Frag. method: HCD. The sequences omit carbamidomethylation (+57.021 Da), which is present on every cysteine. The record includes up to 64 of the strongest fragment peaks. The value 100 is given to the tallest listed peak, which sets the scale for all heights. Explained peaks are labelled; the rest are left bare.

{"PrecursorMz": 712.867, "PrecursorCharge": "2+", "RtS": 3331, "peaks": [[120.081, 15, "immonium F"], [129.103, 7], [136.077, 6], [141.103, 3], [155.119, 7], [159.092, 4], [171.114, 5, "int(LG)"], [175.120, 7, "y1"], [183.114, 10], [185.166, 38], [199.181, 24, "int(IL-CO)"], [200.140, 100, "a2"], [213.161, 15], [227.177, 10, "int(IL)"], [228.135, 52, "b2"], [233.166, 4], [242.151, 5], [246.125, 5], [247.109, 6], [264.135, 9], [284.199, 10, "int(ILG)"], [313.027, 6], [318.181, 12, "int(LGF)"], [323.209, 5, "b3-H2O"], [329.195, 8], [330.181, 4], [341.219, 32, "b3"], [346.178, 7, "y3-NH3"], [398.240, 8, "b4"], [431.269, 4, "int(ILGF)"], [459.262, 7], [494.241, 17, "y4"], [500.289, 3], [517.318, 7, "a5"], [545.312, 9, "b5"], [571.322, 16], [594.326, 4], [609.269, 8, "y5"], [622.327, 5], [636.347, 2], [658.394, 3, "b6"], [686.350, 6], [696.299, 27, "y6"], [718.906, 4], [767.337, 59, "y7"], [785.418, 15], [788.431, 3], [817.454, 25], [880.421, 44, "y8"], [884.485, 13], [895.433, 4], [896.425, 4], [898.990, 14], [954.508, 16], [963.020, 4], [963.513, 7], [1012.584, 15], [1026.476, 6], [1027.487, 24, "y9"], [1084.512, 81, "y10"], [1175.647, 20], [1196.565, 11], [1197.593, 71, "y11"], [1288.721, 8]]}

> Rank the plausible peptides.
NILGFIASDMTSR
Conf.: 0.99

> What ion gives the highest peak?
m/z 200.140 represents a2, namely the first 2 residues (NI), charge 1+, minus CO.

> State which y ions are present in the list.
y1, y4, y5, y6, y7, y8, y9, y10 and y11.